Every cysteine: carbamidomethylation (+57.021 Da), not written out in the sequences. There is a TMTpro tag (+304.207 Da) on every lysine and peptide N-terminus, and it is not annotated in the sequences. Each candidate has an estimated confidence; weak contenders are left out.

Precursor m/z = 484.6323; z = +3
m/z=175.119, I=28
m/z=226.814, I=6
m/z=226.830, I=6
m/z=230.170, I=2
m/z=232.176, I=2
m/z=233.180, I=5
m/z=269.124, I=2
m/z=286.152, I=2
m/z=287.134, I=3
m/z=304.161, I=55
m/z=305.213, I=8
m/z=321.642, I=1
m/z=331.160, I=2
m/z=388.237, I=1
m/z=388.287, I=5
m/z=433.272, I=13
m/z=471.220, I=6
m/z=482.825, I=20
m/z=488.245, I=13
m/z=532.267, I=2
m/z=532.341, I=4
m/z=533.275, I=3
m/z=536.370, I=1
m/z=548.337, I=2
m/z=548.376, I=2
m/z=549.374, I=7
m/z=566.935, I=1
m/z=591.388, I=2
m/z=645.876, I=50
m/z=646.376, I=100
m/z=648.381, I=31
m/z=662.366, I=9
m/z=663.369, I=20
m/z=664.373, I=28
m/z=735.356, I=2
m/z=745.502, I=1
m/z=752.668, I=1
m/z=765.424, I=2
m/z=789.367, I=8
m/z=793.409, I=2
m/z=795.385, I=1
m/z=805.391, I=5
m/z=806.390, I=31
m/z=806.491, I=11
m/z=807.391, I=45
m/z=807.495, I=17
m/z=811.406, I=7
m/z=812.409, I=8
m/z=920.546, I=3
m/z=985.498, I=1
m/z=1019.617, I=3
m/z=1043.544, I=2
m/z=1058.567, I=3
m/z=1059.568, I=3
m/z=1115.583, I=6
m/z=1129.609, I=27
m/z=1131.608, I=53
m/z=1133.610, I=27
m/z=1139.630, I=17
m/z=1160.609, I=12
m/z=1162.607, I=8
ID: QVKPSER
Chance of being right: 99%
Molecular formula: C51[13C]14H112N14[15N]4O18 | Calculated monoisotopic mass: 1450.8753 Da | Mass error: -0.2 ppm | Intensity explained: 21% | Backbone bonds with an ion: 5 of 6 | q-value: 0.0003
Peak assignments: {"304.161": "y2", "175.119": "y1", "482.825": "b3²⁺", "488.245": "y4", "433.272": "b1", "305.213": "cleaved tag", "471.220": "y4-NH3", "532.341": "b2", "287.134": "y2-NH3", "1019.617": "y6", "920.546": "y5", "286.152": "y2-H2O"}

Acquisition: The peptides result from digestion with trypsin. Instrument = Orbitrap Fusion Lumos.